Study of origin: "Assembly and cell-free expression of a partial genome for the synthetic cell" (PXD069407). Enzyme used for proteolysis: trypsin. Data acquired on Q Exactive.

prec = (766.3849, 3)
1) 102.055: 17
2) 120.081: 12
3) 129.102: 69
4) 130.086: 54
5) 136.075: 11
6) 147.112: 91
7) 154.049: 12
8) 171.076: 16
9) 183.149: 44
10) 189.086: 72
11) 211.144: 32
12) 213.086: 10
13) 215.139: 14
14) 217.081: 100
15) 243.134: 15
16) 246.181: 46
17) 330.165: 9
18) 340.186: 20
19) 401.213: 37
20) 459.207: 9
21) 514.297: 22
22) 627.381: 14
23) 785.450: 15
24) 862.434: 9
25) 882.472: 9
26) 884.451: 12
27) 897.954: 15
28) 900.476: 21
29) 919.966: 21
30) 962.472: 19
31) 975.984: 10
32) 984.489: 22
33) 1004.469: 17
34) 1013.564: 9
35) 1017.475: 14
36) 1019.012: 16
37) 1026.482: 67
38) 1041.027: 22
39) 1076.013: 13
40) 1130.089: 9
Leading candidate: SELEAFEVALENVRPTVEVK and a calcium ion in place of two protons (+37.947 Da), position not fixed by the fragments
Certainty: 40%
Close rivals: none
Precursor neutral mass: 2296.133 Da
Peak assignments:
1) 102.055: 17 <imm. E>
2) 120.081: 12 <imm. F>
3) 129.102: 69 <y1-H2O>
4) 130.086: 54 <y1-NH3>
5) 136.075: 11 <?>
6) 147.112: 91 <y1>
7) 154.049: 12 <?>
8) 171.076: 16 <?>
9) 183.149: 44 <?>
10) 189.086: 72 <a2>
11) 211.144: 32 <?>
12) 213.086: 10 <?>
13) 215.139: 14 <internal EL-CO>
14) 217.081: 100 <b2>
15) 243.134: 15 <internal EL>
16) 246.181: 46 <y2>
17) 330.165: 9 <b3>
18) 340.186: 20 <?>
19) 401.213: 37 <?>
20) 459.207: 9 <b4>
21) 514.297: 22 <?>
22) 627.381: 14 <?>
23) 785.450: 15 <?>
24) 862.434: 9 <?>
25) 882.472: 9 <?>
26) 884.451: 12 <y15++>
27) 897.954: 15 <?>
28) 900.476: 21 <?>
29) 919.966: 21 <y16++>
30) 962.472: 19 <?>
31) 975.984: 10 <?>
32) 984.489: 22 <y17++>
33) 1004.469: 17 <?>
34) 1013.564: 9 <?>
35) 1017.475: 14 <b18-H2O++>
36) 1019.012: 16 <?>
37) 1026.482: 67 <b18++>
38) 1041.027: 22 <y18++>
39) 1076.013: 13 <b19++>
40) 1130.089: 9 <?>